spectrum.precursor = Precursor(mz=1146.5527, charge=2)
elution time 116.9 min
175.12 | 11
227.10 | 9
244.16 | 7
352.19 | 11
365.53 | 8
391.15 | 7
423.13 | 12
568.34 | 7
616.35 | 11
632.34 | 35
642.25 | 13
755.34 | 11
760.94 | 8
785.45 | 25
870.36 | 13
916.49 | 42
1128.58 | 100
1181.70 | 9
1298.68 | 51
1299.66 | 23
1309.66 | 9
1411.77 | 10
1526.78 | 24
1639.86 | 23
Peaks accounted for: 175.12 [y1+] | 785.45 [y7+] | 916.49 [y8+] | 1128.58 [y10+] | 1298.68 [y12+] | 1411.77 [y13+] | 1526.78 [y14+] | 1639.86 [y15+] | 423.13 [b3+] | 391.15 [internal C[Carbamidomethyl]MV]
Putative peptide: FDC[Carbamidomethyl]MVLDLGLPDMPGTELIR
Estimated confidence: probable
Error: -4.0 ppm | Explained intensity: 64% | Cleavages seen: 9 of 19 | Protein match: histidine kinase (MXAN_0712, Q1DEE3) | Taxon: Myxococcus xanthus

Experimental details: Sample organism: Myxococcus xanthus DK 1622. The sample: strain: DK1622 derivative. Cleavage enzyme: trypsin. The instrument was Q Exactive.